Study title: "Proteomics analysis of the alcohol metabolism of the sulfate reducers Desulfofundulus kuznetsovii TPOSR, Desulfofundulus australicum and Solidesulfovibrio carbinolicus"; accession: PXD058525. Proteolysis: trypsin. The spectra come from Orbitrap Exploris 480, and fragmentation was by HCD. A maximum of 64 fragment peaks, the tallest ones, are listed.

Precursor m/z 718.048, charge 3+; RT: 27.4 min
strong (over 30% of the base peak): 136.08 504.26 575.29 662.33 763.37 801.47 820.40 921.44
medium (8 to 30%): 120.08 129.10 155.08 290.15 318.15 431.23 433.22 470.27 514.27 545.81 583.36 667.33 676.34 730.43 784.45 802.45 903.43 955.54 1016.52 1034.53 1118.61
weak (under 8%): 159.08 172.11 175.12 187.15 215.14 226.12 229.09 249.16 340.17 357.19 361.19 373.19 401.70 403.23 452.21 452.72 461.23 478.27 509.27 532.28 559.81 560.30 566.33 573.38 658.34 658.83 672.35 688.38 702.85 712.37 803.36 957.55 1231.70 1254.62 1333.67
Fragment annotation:
175.12,y1 +R
433.22,y4 +NSG
504.26,y5 +A
575.29,y6 +A
662.33,y7 +S
763.37,y8 +T
820.40,y9 +G
921.44,y10 +T
461.23,y10²⁺
1034.53,y11 +L
1254.62,y13 +GY
676.34,y14²⁺ +P
229.09,b2 +NN
357.19,b3 +K
470.27,b4 +L
583.36,b5 +I
730.43,b6 +F
801.47,b7 +A
955.54,b9 +PG
478.27,b9²⁺
1118.61,b10 +Y
559.81,b10²⁺
1231.70,b11 +L
373.19,y8-H2O²⁺
803.36,y9-NH3
401.70,y9-H2O²⁺
903.43,y10-H2O
1016.52,y11-H2O
1333.67,y14-H2O
667.33,y14-H2O²⁺
702.85,y15-H2O²⁺
340.17,b3-NH3
566.33,b5-NH3
784.45,b7-NH3
712.37,prec-NH3³⁺
155.08,internal PG
159.08,internal TG
187.15,internal LT-CO
215.14,internal LT
226.12,internal APG
318.15,internal PGY
431.23,internal PGYL
532.28,internal PGYLT
120.08,imm F
136.08,imm Y
Interpretation: NNKLIFAPGYLTGTSAANSGR
Reliability: high, 99%
Monoisotopic mass: 2151.1073 Da
Share of listed intensity explained: 86%
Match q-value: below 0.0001
Precursor neutral mass: 2151.122 Da
Residues the ladder does not order: N18-G20